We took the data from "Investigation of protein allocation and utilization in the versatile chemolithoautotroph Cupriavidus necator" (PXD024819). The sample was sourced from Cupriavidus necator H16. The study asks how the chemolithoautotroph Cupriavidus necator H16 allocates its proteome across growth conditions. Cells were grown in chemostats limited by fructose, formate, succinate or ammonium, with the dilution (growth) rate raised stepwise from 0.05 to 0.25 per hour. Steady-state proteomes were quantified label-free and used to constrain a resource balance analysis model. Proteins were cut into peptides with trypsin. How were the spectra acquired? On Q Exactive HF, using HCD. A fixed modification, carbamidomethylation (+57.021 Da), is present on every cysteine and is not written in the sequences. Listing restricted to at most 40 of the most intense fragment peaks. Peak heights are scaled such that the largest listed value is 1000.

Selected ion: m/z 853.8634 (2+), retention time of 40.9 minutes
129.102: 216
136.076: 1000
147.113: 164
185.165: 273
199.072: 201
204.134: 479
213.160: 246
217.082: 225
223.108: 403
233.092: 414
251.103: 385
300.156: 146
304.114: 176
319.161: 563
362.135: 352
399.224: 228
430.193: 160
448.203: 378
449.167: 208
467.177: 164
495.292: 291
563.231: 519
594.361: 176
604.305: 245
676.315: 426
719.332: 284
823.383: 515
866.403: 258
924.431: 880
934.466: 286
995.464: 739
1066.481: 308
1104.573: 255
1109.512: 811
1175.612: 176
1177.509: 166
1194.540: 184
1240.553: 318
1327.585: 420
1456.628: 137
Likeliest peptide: YSESMNATFLDEN(+0.98)GK
Chance of being right: 0.99
Not ruled out: none
PTMs: deamidation on N13
Elemental formula: C72H107N17O29S
Calculated monoisotopic mass: 1705.7141 Da
Share of listed intensity explained: 74%
Source protein: Proline--tRNA ligase (proS, Q0K6Q0)
Protein positions: 422-436
Neutral mass: 1705.712 Da
Residues whose order the peaks leave open: Y1-S2
Ions assigned: [(136.076, "imm. Y"), (924.431, "y8"), (1109.512, "y10"), (995.464, "y9"), (319.161, "y3"), (563.231, "y5"), (823.383, "y7"), (204.134, "y2"), (676.315, "y6"), (1327.585, "y12"), (233.092, "b2-H2O"), (223.108, "a2"), (251.103, "b2"), (448.203, "y4"), (362.135, "b3-H2O"), (1240.553, "y11"), (217.082, "SE internal"), (129.102, "y1-H2O"), (449.167, "b4-H2O"), (199.072, "SE-H2O internal"), (304.114, "SES internal"), (147.113, "y1"), (467.177, "b4"), (430.193, "y4-H2O"), (1456.628, "y13")]